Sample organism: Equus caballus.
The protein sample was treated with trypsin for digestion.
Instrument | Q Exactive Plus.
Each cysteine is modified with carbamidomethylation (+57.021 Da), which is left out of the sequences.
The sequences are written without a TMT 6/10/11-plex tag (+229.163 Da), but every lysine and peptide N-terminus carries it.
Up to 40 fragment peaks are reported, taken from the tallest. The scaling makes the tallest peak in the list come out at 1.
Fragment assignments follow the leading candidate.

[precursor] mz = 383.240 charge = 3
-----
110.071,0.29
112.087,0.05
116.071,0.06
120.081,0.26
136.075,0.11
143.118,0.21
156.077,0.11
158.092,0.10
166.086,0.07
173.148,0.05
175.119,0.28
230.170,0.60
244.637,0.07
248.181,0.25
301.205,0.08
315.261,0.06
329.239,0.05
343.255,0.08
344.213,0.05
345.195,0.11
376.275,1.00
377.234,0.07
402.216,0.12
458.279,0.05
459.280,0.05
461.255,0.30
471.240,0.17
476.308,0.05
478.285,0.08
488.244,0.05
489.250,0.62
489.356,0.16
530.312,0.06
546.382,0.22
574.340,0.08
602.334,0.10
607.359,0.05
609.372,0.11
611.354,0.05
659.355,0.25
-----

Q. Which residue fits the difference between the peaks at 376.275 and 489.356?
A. A gap of 113.081 fits leucine or isoleucine (L/I), residue mass 113.084.

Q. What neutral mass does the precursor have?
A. The calculation (m/z − 1.00728) × 3 returns 1146.698 Da.

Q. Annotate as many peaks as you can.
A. {"376.28": "y_1 +K", "489.36": "y_2 +L", "546.38": "y_3 +G", "345.20": "b_1 +D", "402.22": "b_2 +G", "489.25": "b_3 +S", "602.33": "b_4 +L", "659.36": "b_5 +G", "471.24": "b_3-18", "461.26": "a_3", "574.34": "a_4", "377.23": "prec-18^3+", "230.17": "intact tag"}

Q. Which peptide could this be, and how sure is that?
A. DGSLGLK 0.99